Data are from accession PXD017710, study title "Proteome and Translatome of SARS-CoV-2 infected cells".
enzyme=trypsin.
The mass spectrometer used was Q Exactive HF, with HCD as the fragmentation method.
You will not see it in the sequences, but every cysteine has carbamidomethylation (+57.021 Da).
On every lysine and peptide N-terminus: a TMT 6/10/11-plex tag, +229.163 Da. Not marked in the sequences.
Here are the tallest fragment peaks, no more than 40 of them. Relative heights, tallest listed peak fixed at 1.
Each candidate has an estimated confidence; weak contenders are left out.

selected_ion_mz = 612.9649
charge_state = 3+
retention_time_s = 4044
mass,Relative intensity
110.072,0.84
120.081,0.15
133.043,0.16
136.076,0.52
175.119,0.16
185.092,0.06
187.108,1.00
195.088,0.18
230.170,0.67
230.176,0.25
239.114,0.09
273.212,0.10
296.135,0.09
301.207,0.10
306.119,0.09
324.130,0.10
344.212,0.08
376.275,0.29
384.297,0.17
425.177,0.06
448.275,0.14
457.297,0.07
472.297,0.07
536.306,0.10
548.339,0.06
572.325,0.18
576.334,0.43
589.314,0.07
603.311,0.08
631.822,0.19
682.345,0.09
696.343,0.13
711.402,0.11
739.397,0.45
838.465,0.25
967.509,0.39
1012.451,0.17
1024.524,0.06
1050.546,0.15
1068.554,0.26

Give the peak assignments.
y2 +PA: 187.108
b1 +A: 301.207
b2 +F: 448.275
b3 +Q: 576.334
b4 +Y: 739.397
b5 +V: 838.465
b6 +E: 967.509
b7 +T: 1068.554
b8++ +H: 603.311
b9++ +G: 631.822
b10++ +E: 696.343
b7-H2O: 1050.546
a1: 273.212
a3: 548.339
a4: 711.402
int HG: 195.088
int TH: 239.114
int THG: 296.135
int HGE-H2O: 306.119
int HGE: 324.130
int ETHG: 425.177
immonium H: 110.072
immonium F: 120.081
immonium C(cam): 133.043
immonium Y: 136.076
whole tag: 230.170

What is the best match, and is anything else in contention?
AFQYVETHGEVCPA
Confidence: 99%
Also possible: -

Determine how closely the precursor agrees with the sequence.
The expected m/z is 612.9645, making the error +0.7 ppm.

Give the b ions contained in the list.
b1, b2, b3, b4, b5, b6, b7, b8, b9 and b10.

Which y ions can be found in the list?
y2.